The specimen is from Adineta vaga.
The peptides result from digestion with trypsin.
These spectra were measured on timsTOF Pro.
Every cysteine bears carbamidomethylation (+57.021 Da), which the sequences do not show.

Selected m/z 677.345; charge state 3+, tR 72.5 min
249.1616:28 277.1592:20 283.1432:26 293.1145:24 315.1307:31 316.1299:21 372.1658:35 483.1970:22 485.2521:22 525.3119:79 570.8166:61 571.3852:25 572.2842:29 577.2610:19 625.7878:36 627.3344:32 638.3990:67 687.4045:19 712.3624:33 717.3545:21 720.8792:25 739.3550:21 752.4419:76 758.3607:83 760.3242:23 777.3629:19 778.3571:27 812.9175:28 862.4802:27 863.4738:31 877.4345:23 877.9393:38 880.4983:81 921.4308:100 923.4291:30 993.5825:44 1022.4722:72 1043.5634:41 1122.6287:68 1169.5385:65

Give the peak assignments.
880.4983 y8+, 525.3119 y5+, 752.4419 y7+, 1122.6287 y10+, 638.3990 y6+, 993.5825 y9+, 877.9393 y15++ 13C, 372.1658 int ANW, 627.3344 y11++, 863.4738 y8-NH3+, 315.1307 int EAN, 249.1616 a2+, 812.9175 y14++, 877.4345 y15++, 760.3242 b6-NH3+, 277.1592 b2+, 777.3629 b6+

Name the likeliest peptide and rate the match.
LYEANWMELQNLGHIAK
Estimated confidence: confident, 99%

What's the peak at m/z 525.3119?
The peak at m/z 525.3119 belongs to y5+, i.e. the last 5 residues (GHIAK), charge 1+.